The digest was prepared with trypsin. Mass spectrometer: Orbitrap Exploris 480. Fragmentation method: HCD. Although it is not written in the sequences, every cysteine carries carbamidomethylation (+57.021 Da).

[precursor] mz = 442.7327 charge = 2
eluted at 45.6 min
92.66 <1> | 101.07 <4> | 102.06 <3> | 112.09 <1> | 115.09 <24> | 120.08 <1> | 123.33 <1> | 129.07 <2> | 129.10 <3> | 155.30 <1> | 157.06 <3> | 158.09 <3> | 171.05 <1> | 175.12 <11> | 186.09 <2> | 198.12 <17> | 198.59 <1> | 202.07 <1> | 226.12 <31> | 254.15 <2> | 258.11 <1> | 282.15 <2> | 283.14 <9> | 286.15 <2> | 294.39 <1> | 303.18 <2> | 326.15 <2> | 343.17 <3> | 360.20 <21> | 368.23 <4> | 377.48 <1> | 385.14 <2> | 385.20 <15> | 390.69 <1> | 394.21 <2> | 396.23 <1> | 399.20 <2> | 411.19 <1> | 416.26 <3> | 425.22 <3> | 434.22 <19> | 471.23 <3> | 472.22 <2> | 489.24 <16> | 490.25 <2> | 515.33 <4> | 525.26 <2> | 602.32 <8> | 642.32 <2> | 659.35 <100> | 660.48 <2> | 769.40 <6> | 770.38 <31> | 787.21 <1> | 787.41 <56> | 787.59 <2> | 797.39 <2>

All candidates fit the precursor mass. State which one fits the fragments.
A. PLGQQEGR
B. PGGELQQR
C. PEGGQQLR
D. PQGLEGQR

Answer: D
Ion matches (b and y): 5 for A, 4 for B, 4 for C and 12 for D.

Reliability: 0.99
Annotated peaks: immonium Q 101.07, immonium E 102.06, immonium R-17 112.09, y_1-17 158.09, y_1 175.12, internal QG 186.09, a_2 198.12, b_2 226.12, b_3 283.14, y_2-17 286.15, y_2 303.18, y_3-17 343.17, y_3 360.20, a_4 368.23, y_7-18^2+ 385.20, y_7^2+ 394.21, b_4 396.23, p-17^2+ 434.22, y_4-18 471.23, y_4-17 472.22, y_4 489.24, b_5 525.26, y_5 602.32, y_6-17 642.32, y_6 659.35, y_7-18 769.40, y_7-17 770.38, y_7 787.41